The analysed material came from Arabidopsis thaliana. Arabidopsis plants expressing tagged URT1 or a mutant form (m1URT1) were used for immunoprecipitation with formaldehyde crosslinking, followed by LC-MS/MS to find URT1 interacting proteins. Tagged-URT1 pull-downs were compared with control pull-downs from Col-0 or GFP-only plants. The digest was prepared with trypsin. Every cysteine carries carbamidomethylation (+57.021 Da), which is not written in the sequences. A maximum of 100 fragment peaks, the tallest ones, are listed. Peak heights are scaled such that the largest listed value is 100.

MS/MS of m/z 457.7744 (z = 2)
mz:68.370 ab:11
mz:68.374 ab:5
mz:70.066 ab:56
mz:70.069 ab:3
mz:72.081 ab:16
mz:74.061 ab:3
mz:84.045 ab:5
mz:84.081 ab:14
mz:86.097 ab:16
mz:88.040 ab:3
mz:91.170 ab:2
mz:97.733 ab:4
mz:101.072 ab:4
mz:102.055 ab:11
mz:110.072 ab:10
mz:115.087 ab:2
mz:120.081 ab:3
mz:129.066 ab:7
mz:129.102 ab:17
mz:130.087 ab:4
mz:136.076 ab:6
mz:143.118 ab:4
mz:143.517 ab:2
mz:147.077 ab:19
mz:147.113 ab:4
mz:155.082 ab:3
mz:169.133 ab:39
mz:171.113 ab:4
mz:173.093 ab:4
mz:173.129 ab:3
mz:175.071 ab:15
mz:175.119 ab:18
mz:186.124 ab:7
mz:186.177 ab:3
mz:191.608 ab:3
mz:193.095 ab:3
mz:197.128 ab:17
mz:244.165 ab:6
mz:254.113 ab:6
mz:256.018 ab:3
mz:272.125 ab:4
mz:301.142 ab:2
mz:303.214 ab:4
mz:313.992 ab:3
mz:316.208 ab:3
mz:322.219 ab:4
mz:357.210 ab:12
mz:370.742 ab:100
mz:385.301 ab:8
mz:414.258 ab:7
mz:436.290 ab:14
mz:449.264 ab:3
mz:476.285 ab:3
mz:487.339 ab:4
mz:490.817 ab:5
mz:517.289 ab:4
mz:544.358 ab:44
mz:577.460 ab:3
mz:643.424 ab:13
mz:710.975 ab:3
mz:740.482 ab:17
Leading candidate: SSPVGAIKR
Conf.: 99%
Mods: none
Molecular formula: C39H71N13O12
Calculated monoisotopic mass: 913.5345 Da
Matched intensity: 68%
Backbone bonds with an ion: 7 of 8
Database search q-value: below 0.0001
Precursor neutral mass: 913.534 Da
Stretches of unproven order: A6-I7
Identified fragments: immonium P 70.066, immonium V 72.081, immonium K-NH3 84.081, immonium L/I 86.097, internal GA-CO 101.072, internal GA 129.066, a2 147.077, internal PV-CO 169.133, b2 175.071, y1 175.119, internal PV 197.128, b3-H2O 254.113, b3 272.125, y2 303.214, y6^2 322.219, y7^2 370.742, y8^2 414.258, parent-NH3^2 449.264, y4 487.339, y5 544.358, y6 643.424, y7 740.482